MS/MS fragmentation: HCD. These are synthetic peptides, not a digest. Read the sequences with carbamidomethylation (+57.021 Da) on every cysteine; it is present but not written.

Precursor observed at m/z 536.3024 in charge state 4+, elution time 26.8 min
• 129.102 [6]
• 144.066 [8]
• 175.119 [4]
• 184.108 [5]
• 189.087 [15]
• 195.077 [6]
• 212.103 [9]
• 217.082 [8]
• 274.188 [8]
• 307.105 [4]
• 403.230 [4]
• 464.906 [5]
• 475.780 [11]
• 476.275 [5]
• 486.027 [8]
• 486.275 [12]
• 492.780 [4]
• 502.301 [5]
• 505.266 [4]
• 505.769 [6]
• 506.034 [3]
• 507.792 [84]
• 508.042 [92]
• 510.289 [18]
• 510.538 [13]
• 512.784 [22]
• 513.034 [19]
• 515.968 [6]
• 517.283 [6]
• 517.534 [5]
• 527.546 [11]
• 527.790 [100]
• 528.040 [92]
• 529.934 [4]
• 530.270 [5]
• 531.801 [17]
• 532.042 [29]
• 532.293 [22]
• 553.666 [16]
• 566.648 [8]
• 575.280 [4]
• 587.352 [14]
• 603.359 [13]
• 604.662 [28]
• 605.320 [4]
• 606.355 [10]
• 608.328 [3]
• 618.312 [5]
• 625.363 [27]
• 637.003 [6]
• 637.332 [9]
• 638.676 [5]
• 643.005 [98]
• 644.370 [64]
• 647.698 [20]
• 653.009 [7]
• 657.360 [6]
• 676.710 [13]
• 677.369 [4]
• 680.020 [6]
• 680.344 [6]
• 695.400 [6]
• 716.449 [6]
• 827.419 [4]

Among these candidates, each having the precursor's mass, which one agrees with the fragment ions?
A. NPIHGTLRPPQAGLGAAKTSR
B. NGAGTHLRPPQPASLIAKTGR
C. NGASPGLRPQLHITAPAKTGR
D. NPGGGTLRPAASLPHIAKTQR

Choose D, NPGGGTLRPAASLPHIAKTQR. b and y ion matches: 4 for A, 2 for B, 5 for C and 12 for D.

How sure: very strong
Peak identities: 508.042 -> y20 4+ M+1, 507.792 -> y20 4+, 644.370 -> y19 3+, 532.042 -> precursor-NH3 4+, 625.363 -> y18 3+, 532.293 -> precursor-NH3 4+ M+1, 531.801 -> precursor-H2O 4+, 553.666 -> y15 3+, 587.352 -> y16 3+, 603.359 -> y5, 475.780 -> y8 2+, 606.355 -> y17 3+, 212.103 -> b2, 695.400 -> y13 2+, 515.968 -> y14 3+, 716.449 -> y6, 195.077 -> b2-NH3, 184.108 -> a2, 175.119 -> y1